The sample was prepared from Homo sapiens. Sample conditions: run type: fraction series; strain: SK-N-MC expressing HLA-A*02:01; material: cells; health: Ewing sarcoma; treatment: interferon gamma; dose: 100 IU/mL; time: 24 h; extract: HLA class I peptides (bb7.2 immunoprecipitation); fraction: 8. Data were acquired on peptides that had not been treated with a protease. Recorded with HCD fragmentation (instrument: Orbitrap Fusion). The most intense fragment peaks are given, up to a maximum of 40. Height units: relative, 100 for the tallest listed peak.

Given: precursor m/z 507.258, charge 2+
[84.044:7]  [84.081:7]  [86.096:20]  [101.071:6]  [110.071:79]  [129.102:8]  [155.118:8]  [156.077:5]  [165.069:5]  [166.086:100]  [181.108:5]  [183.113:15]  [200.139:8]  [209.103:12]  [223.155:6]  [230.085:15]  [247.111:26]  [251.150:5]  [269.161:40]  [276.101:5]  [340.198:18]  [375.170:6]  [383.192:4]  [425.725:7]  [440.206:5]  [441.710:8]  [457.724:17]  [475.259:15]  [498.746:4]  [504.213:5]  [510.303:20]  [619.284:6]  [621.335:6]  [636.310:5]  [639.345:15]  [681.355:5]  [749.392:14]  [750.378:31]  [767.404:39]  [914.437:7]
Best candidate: VM[+15.9949]QEGLAHI
Probability correct: 99%
Alternatives: none in contention
Mods: oxidation on M2
Elemental formula: C43H72N12O14S
Theoretical neutral mass: 1012.5012 Da
Cleavages seen: 7 of 8
Protein match: Protein pelota homolog (PELO, Q9BRX2)
Taxon: Homo sapiens
Stretches of unproven order: G5-L6
Annotated peaks:
| m/z | ion |
|---|---|
| 84.044 | immonium E-H2O |
| 86.096 | immonium L/I |
| 101.071 | immonium Q |
| 110.071 | immonium H |
| 181.108 | internal AH-CO |
| 183.113 | b2-CH4SO |
| 209.103 | internal AH |
| 247.111 | b2 |
| 251.150 | y2-H2O |
| 269.161 | y2 |
| 276.101 | internal M[+15.9949]Q |
| 340.198 | y3 |
| 375.170 | b3 |
| 425.725 | y8-CH4SO^2 |
| 441.710 | b8^2 |
| 457.724 | y8^2 |
| 475.259 | precursor-CH4SO^2 |
| 498.746 | precursor-NH3^2 |
| 504.213 | b4 |
| 510.303 | y5 |
| 621.335 | y6-H2O |
| 639.345 | y6 |
| 681.355 | b7-CH4SO |
| 749.392 | y7-H2O |
| 750.378 | y7-NH3 |
| 767.404 | y7 |
| 914.437 | y8 |